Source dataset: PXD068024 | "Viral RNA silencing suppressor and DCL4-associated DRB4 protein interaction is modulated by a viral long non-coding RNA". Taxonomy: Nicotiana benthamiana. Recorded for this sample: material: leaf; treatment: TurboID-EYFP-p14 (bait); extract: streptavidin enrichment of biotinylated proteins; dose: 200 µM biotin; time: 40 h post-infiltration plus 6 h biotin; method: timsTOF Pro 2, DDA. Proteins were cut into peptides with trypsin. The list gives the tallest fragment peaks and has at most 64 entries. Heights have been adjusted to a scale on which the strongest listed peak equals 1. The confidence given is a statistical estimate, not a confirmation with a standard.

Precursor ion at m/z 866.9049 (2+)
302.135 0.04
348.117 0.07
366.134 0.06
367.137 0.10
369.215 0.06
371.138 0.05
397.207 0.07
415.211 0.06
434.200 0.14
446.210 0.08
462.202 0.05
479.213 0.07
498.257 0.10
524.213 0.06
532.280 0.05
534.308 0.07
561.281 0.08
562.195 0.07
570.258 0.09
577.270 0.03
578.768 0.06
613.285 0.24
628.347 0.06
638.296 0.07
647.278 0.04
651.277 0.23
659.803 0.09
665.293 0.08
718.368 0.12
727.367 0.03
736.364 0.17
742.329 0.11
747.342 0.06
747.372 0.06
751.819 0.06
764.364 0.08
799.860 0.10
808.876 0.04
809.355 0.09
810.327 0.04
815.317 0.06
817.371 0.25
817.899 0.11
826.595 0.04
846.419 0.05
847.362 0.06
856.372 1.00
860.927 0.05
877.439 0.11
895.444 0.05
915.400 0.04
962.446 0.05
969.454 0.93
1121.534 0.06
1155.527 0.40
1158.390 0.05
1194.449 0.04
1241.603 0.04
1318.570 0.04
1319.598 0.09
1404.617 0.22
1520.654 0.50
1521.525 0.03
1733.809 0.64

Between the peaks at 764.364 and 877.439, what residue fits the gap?
The spacing comes out at 113.075. That corresponds to leucine or isoleucine (L/I), residue mass 113.084.

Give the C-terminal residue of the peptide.
That is lysine (K).

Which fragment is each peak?
m/z 498.26: y4
m/z 613.29: y5
m/z 742.33: y6
m/z 856.37: y7
m/z 969.45: y8
m/z 1155.53: y9
m/z 659.80: y10^2+
m/z 1520.65: y12
m/z 817.37: y13^2+
m/z 764.36: b6
m/z 877.44: b7
m/z 751.82: y12-H2O^2+
m/z 397.21: b4-H2O
m/z 747.34: b6-NH3
m/z 736.36: a6
m/z 479.21: int LN(deam)SY

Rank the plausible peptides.
#1 VLN(deam)SYWINEDSTYK - confident

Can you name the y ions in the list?
y4, y5, y6, y7, y8, y9, y10, y12 and y13.

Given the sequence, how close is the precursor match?
A theoretical m/z of 866.9069 puts the error at -2.3 ppm.

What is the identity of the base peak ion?
m/z 856.372 is identified as y7, representing the last 7 residues (NEDSTYK), charge 1+.

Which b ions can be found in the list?
b6 and b7.